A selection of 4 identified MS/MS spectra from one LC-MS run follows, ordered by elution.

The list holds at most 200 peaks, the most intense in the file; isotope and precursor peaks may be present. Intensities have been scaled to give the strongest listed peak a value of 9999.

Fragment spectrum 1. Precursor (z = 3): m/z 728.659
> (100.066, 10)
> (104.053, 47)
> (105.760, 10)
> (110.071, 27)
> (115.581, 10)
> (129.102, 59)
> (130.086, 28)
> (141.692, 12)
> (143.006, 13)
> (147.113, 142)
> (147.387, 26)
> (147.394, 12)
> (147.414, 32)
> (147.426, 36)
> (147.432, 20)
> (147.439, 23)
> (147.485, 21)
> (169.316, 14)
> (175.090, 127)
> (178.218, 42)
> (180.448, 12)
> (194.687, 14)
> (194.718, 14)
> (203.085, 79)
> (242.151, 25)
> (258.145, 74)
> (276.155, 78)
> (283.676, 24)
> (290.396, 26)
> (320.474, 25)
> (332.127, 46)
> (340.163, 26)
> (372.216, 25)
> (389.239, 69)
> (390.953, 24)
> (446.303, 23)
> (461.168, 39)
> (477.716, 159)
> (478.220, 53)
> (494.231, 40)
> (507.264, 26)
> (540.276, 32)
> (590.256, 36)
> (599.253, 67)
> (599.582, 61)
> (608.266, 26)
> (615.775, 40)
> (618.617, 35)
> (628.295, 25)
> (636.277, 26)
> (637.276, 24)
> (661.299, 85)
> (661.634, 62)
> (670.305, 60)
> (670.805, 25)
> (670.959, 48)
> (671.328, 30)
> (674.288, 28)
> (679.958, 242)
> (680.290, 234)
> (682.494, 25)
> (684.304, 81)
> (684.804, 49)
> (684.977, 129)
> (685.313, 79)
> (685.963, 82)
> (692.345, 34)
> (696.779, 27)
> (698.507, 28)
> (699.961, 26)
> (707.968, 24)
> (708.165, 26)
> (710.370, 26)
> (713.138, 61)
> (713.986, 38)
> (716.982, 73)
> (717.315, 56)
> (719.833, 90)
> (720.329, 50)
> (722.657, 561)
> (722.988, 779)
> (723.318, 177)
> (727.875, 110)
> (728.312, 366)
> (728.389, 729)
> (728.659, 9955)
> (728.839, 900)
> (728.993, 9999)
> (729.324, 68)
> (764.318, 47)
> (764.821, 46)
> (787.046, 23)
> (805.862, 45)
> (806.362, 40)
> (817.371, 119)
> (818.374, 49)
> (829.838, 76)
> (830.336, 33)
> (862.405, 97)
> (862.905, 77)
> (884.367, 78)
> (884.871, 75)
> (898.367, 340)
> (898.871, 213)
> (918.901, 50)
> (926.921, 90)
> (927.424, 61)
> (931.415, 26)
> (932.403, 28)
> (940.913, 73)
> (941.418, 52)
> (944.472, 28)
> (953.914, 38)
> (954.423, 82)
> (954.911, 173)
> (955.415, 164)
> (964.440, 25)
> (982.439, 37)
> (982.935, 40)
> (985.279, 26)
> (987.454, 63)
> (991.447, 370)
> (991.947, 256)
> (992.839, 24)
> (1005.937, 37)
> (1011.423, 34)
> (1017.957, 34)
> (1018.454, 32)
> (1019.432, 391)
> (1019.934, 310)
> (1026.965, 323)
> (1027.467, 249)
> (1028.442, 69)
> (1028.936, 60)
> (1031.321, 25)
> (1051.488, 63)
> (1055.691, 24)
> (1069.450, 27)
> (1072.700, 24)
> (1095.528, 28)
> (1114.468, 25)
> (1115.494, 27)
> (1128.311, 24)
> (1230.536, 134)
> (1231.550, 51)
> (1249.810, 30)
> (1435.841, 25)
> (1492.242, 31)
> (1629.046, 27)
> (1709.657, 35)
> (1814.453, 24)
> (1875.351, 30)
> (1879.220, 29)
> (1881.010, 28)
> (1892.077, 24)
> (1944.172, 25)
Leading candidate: MAEELRQEQDHC(+57.02)MHLEK - 99%
Molecular formula: C88H142N28O31S3; Explained intensity: 83%; Stretches of unproven order: R6-E8
Peak assignments:
imm(M)	104.053
imm(H)	110.071
y1-H2O	129.102
y1-NH3	130.086
y1	147.113
a2	175.090
b2	203.085
y2-H2O	258.145
y2	276.155
b3	332.127
y3-NH3	372.216
y3	389.239
b4	461.168
y7²⁺	477.716
y7²⁺+i	478.220
b8²⁺	494.231
y9-H2O²⁺	590.256
y9²⁺	599.253
b10²⁺	615.775
y15³⁺	661.299
y15³⁺+i	661.634
b11²⁺	684.304
b11²⁺+i	684.804
y16³⁺	684.977
y16³⁺+i	685.313
p-H2O³⁺	722.657
p-H2O³⁺+i	722.988
p-H2O³⁺+2i	723.318
p³⁺	728.659
p³⁺+i	728.993
p³⁺+2i	729.324
b12²⁺	764.318
b12²⁺+i	764.821
y12²⁺	805.862
y12²⁺+i	806.362
y6	817.371
y6+i	818.374
b13²⁺	829.838
b13²⁺+i	830.336
y13²⁺	862.405
y13²⁺+i	862.905
b14²⁺	898.367
b14²⁺+i	898.871
y14²⁺	926.921
y14²⁺+i	927.424
y7	954.423
b15²⁺	954.911
b15²⁺+i	955.415
y15-H2O²⁺	982.439
y15-H2O²⁺+i	982.935
b8	987.454
y15²⁺	991.447
y15²⁺+i	991.947
y16-H2O²⁺	1017.957
y16-H2O²⁺+i	1018.454
b16²⁺	1019.432
b16²⁺+i	1019.934
y16²⁺	1026.965
y16²⁺+i	1027.467
y8	1069.450
b10	1230.536
b10+i	1231.550

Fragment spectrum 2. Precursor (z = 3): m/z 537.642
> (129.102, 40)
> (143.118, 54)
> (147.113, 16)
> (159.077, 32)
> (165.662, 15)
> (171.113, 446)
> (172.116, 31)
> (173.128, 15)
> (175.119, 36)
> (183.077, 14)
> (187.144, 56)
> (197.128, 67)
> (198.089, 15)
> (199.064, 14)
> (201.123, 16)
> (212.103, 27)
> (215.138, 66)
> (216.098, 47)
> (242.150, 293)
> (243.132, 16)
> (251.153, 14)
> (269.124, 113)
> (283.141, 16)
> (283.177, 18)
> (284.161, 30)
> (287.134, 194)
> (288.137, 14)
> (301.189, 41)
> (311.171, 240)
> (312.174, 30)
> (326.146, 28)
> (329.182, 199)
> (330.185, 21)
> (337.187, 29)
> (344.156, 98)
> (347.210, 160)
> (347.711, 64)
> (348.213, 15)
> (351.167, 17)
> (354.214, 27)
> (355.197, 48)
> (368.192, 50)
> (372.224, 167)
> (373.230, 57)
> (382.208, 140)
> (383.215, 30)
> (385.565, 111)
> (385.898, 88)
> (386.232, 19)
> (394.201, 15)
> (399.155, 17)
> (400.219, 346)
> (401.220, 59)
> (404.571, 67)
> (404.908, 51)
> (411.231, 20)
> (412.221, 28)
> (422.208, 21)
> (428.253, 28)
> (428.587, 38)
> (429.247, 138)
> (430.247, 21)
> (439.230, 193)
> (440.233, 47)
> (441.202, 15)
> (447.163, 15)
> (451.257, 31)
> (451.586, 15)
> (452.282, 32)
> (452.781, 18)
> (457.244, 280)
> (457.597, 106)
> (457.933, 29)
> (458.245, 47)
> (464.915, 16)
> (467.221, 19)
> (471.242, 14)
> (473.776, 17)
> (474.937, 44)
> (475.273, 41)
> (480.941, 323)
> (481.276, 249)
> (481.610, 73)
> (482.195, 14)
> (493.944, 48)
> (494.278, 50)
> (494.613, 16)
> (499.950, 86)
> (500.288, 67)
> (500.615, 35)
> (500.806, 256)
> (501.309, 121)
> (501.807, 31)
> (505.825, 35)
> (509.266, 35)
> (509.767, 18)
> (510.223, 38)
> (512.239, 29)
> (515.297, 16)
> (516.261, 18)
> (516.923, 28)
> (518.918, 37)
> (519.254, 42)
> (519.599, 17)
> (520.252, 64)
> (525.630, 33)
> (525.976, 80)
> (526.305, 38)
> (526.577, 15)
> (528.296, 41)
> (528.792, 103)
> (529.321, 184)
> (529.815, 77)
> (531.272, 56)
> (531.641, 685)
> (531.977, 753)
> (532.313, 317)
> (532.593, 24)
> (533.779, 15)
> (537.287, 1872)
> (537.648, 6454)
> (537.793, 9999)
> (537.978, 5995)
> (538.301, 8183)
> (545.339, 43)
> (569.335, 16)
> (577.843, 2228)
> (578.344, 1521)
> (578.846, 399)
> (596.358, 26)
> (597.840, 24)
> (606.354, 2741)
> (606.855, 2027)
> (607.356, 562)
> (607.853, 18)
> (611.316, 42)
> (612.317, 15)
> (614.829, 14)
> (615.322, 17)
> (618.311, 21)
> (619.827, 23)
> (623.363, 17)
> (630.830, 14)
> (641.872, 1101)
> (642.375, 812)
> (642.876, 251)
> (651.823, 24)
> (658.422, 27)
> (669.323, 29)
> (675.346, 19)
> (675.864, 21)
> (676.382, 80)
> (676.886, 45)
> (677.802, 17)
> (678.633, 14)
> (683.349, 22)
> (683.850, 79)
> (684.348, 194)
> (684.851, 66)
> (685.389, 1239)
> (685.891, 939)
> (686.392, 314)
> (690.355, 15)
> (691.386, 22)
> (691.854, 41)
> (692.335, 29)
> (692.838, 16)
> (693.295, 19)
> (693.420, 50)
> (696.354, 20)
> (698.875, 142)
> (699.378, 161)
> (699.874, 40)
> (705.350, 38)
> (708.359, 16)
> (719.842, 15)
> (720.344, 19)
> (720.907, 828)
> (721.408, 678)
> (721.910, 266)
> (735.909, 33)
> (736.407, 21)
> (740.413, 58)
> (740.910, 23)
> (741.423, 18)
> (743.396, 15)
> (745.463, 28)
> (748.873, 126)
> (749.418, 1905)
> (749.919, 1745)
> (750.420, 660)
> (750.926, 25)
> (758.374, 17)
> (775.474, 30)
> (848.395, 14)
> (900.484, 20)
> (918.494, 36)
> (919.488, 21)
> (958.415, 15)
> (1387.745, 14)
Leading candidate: IGASAGPGPPLPPARPR - 99%
Molecular formula: C72H119N23O19; Explained intensity: 42%; Stretches of unproven order: P10-L11, P13-P16
Peak assignments:
a2	143.118
int AS	159.077
b2	171.113
b2+i	172.116
y1	175.119
int GAS-H2O	198.089
int GPG	212.103
int GAS	216.098
b3	242.150
int AGPG	283.141
int GASA	287.134
int GASA+i	288.137
a4	301.189
b4-H2O	311.171
b4-H2O+i	312.174
b4	329.182
b4+i	330.185
y6²⁺	347.210
y6²⁺+i	347.711
y6²⁺+2i	348.213
a5	372.224
a5+i	373.230
b5-H2O	382.208
b5-H2O+i	383.215
b5	400.219
b5+i	401.220
a6	429.247
a6+i	430.247
b6-H2O	439.230
b6-H2O+i	440.233
y8²⁺	452.282
y8²⁺+i	452.781
b6	457.244
b6+i	458.245
y15³⁺	480.941
y15³⁺+i	481.276
y15³⁺+2i	481.610
y16³⁺	499.950
y16³⁺+i	500.288
y9²⁺	500.806
y9²⁺+i	501.309
y9²⁺+2i	501.807
y10²⁺	529.321
p-H2O³⁺	531.641
p-H2O³⁺+i	531.977
p-H2O³⁺+2i	532.313
y11-NH3²⁺	569.335
y11²⁺	577.843
y11²⁺+i	578.344
y11²⁺+2i	578.846
y5	596.358
y12-NH3²⁺	597.840
y12²⁺	606.354
y12²⁺+i	606.855
y12²⁺+2i	607.356
y12²⁺+3i	607.853
b8	611.316
b8+i	612.317
y13²⁺	641.872
y13²⁺+i	642.375
y13²⁺+2i	642.876
y14²⁺	685.389
y14²⁺+i	685.891
y14²⁺+2i	686.392
b9-H2O	690.355
y6	693.420
y15²⁺	720.907
y15²⁺+i	721.408
y15²⁺+2i	721.910
y16-H2O²⁺	740.413
y16-H2O²⁺+i	740.910
y16²⁺	749.418
y16²⁺+i	749.919
y16²⁺+2i	750.420
y16²⁺+3i	750.926

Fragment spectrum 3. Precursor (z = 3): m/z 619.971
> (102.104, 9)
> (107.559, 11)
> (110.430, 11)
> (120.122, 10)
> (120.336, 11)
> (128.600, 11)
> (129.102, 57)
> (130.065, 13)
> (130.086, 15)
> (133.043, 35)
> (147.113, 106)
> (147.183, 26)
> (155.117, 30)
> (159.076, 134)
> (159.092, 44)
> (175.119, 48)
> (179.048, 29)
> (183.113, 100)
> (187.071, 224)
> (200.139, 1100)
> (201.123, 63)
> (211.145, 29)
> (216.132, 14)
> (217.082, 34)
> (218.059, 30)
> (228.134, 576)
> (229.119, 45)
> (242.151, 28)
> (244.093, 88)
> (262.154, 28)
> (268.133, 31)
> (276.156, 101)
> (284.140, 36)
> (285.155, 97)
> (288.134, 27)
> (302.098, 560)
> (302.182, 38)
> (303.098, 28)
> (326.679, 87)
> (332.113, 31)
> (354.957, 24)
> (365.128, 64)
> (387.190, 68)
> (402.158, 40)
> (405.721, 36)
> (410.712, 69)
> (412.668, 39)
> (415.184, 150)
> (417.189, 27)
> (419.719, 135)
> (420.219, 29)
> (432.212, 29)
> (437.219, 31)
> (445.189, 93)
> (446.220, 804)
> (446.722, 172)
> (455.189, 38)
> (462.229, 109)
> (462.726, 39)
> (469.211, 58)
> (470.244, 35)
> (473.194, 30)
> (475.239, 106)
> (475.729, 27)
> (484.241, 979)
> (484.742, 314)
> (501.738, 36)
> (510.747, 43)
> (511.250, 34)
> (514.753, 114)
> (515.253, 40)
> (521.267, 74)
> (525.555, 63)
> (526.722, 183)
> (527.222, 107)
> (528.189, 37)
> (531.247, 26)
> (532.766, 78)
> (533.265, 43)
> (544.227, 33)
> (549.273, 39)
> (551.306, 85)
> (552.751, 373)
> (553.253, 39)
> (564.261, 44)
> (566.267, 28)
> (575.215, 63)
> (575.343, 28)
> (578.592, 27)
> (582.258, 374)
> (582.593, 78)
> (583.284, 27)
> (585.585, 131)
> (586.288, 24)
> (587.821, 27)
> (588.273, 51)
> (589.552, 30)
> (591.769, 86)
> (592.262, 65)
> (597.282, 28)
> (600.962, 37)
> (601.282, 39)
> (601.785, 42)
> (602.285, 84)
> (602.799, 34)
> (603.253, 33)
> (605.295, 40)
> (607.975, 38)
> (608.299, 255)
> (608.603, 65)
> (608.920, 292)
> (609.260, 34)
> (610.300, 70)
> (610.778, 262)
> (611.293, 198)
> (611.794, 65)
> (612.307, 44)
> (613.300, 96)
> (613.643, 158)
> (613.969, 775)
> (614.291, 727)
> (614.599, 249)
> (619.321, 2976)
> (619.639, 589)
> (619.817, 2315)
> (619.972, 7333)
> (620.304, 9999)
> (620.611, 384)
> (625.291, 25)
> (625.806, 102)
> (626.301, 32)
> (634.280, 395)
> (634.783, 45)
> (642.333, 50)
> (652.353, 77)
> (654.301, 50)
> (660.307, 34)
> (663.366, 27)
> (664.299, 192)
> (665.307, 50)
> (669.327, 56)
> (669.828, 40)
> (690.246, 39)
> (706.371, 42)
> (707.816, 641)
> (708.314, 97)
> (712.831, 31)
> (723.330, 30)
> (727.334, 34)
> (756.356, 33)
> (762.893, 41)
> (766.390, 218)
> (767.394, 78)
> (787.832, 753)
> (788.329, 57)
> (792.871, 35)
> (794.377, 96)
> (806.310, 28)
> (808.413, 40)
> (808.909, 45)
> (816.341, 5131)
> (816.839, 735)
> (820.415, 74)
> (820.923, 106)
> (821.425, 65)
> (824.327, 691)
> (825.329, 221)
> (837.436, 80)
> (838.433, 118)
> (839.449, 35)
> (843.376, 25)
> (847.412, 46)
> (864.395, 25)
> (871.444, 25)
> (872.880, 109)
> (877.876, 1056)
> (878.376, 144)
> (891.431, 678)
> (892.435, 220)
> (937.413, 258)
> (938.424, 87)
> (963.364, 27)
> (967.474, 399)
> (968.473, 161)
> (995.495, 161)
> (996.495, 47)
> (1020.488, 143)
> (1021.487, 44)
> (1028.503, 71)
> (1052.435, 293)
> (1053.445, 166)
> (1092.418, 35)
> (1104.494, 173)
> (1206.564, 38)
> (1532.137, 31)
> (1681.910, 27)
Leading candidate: ARSVHTWEPWSSSTAR - 90%
Molecular formula: C81H120N26O25; Explained intensity: 47%; Stretches of unproven order: A1-H5, T14-A15
Peak assignments:
imm(W)	159.092
y1	175.119
b5²⁺	276.156
b6²⁺	326.679
b7-H2O²⁺	410.712
b7²⁺	419.719
b7²⁺+i	420.219
y8-H2O²⁺	437.219
y8²⁺	446.220
y8²⁺+i	446.722
b8-H2O²⁺	475.239
b8-NH3²⁺	475.729
b8²⁺	484.241
b8²⁺+i	484.742
y9-H2O²⁺	501.738
y5	521.267
b9²⁺	532.766
b9²⁺+i	533.265
b5	551.306
y6	608.299
p-H2O³⁺	613.969
p-NH3³⁺	614.291
p³⁺	619.972
p³⁺+i	620.304
b10²⁺	625.806
b6	652.353
y11²⁺	654.301
b11²⁺	669.327
b11²⁺+i	669.828
b12²⁺	712.831
b13²⁺	756.356
y7	794.377
b7-H2O	820.415
b7-H2O+i	821.425
b7	838.433
y8	891.431
y8+i	892.435
b8	967.474
b8+i	968.473
y10	1206.564

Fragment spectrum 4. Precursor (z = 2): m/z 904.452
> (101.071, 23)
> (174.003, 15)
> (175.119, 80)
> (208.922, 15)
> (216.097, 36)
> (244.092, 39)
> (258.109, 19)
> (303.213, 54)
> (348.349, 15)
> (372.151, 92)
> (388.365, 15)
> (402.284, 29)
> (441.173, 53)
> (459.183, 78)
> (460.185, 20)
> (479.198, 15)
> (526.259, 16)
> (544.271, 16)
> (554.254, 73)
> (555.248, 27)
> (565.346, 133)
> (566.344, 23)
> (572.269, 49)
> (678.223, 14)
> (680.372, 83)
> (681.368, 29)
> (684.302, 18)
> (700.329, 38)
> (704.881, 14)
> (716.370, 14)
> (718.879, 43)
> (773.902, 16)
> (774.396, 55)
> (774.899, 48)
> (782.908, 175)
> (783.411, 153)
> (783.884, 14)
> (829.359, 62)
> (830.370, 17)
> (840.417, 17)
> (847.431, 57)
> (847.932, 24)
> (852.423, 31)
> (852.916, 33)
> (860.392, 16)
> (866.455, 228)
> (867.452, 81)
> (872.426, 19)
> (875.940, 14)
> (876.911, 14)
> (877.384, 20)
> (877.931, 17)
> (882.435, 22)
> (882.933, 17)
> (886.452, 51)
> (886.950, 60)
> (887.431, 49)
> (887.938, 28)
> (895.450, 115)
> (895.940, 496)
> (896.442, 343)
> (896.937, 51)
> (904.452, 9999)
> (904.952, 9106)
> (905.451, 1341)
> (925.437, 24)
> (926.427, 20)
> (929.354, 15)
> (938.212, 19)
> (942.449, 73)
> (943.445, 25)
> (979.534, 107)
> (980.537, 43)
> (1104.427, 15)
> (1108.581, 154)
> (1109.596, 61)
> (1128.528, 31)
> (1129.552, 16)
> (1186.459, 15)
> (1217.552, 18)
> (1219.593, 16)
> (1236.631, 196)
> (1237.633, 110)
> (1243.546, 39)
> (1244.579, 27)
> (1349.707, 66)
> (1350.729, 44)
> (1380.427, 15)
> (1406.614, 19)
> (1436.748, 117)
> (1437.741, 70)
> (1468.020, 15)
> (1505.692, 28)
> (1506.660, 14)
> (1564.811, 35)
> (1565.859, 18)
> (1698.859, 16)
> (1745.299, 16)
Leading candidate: NEQSLQEIWDYVKR - 99%
Molecular formula: C80H122N22O26; Explained intensity: 96%; Stretches of unproven order: none
Peak assignments:
imm(Q)	101.071
y1	175.119
a2	216.097
b2	244.092
int EQ	258.109
y2	303.213
b3	372.151
y3	402.284
b4-H2O	441.173
b4	459.183
b4+i	460.185
a5	544.271
b5-H2O	554.254
b5-NH3	555.248
y4	565.346
b5	572.269
y5	680.372
b6	700.329
y11²⁺	718.879
y12-H2O²⁺	773.902
y12-NH3²⁺	774.396
y12-NH3²⁺+i	774.899
y12²⁺	782.908
y12²⁺+i	783.411
b7	829.359
y13²⁺	847.431
y13²⁺+i	847.932
y6	866.455
y6+i	867.452
p-H2O²⁺	895.450
p-NH3²⁺	895.940
p-NH3²⁺+i	896.442
p-NH3²⁺+2i	896.937
p²⁺	904.452
p²⁺+i	904.952
p²⁺+2i	905.451
b8-NH3	925.437
b8	942.449
b8+i	943.445
y7	979.534
y7+i	980.537
y8	1108.581
b9	1128.528
y9-NH3	1219.593
y9	1236.631
y9+i	1237.633
b10	1243.546
y10	1349.707
b11	1406.614
y11	1436.748
y11+i	1437.741
b12	1505.692
y12	1564.811

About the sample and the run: Experimental condition: run type: standard. The spectra were recorded with HCD fragmentation. No biological sample was used; the peptides were synthesised.